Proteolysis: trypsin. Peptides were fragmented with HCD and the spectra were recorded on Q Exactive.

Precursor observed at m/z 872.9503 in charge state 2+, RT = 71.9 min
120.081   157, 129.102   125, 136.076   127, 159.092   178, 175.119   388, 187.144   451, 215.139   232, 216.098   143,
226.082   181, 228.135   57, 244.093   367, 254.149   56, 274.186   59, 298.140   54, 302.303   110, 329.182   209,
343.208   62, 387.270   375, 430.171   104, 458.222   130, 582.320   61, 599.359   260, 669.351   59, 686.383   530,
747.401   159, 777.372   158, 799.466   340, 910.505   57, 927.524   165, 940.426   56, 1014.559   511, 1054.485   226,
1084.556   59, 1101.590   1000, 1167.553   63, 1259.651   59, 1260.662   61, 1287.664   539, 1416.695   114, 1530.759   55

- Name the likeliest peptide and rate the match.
  TLNEWSSQISPDLVR - firm

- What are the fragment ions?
  175.119,y1
274.186,y2
387.270,y3
599.359,y5
686.383,y6
799.466,y7
927.524,y8
1014.559,y9
1101.590,y10
1287.664,y11
1416.695,y12
1530.759,y13
215.139,b2
329.182,b3
458.222,b4
582.320,y5-NH3
669.351,y6-NH3
910.505,y8-NH3
1084.556,y10-NH3
187.144,a2
216.098,SQ internal
226.082,NE-H2O internal
228.135,LN internal
244.093,NE internal
430.171,NEW internal
159.092,Imm-W

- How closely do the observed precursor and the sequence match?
  Calculation gives m/z 872.9469, hence an error of +3.9 ppm.

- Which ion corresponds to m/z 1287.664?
  Ion: y11. m/z: 1287.664. Corresponds to the last 11 residues (WSSQISPDLVR), charge 1+.